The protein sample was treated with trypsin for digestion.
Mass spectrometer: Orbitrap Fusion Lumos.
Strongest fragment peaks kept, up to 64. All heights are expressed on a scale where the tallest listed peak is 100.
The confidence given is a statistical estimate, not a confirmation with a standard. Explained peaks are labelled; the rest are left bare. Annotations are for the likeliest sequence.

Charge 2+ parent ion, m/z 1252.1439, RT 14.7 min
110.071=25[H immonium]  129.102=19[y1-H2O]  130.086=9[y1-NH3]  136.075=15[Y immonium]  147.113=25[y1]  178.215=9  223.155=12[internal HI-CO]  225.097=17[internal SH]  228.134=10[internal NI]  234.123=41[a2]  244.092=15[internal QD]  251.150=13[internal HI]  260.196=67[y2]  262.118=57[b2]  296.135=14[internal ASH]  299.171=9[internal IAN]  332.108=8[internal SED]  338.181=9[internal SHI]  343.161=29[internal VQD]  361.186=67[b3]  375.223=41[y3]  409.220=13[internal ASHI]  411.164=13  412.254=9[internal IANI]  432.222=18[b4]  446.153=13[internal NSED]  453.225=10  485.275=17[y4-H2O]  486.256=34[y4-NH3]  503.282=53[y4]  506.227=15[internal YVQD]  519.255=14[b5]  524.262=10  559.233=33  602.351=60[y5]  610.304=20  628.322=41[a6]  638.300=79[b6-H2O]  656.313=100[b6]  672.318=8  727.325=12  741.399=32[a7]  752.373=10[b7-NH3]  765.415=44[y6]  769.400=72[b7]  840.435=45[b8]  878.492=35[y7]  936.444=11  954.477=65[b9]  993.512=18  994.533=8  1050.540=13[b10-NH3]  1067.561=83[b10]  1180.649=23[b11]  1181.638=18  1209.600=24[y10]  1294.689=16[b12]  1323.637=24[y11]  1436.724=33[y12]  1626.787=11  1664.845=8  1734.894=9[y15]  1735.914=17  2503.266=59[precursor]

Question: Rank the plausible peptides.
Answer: NFVASHIANILNSEDLYVQDLK - 99%

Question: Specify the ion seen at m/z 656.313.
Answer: The annotation at m/z 656.313 is b6, which stands for the first 6 residues (NFVASH), charge 1+.

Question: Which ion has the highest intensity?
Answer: You are looking at b6 at m/z 656.313, which corresponds to the first 6 residues (NFVASH), charge 1+.